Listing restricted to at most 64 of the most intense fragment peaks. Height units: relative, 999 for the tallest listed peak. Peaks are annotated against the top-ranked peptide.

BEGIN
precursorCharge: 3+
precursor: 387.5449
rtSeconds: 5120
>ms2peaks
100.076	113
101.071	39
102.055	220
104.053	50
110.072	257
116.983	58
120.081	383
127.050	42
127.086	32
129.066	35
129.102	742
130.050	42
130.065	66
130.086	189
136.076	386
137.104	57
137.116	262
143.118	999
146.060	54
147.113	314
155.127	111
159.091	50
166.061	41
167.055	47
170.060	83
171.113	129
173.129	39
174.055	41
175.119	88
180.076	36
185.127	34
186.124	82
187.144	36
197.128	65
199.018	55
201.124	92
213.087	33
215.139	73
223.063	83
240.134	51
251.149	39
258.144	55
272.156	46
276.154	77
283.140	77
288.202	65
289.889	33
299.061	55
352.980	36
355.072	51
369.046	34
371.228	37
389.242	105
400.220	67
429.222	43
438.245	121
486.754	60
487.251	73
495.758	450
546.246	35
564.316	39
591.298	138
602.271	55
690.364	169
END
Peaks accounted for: y1+ (147.11) | y2+ (276.15) | y3+ (389.24) | y5+ (591.30) | y6+ (690.36) | y8++ (438.25) | y9++ (495.76) | b2+ (171.11) | y1-H2O+ (129.10) | y1-NH3+ (130.09) | y3-H2O+ (371.23) | y9-H2O++ (486.75) | a2+ (143.12) | a3+ (258.14) | internal N[Deamidated]GKV (400.22) | imm(E) (102.06)
Top hit: GLN[Deamidated]GKVSDLEK [99%]
Mods: deamidation on N3
Chemical formula: C49H85N13O19
Monoisotopic mass: 1159.6085 Da
Protein: Spectrin alpha chain, non-erythrocytic 1 (SPTAN1, Q13813)
Residues: 1953-1963
Order not fixed by the main ion series: G1-L2, G4-K5, S7-D8

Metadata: The sample material stems from Homo sapiens. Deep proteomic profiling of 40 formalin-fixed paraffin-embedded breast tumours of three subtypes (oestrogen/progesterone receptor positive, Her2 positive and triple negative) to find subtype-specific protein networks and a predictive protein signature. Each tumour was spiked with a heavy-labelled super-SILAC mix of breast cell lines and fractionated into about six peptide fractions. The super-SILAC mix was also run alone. Conditions of this sample: material: breast tumour tissue (FFPE) spiked with super-SILAC mix. Enzyme: trypsin. Which fragmentation method? HCD.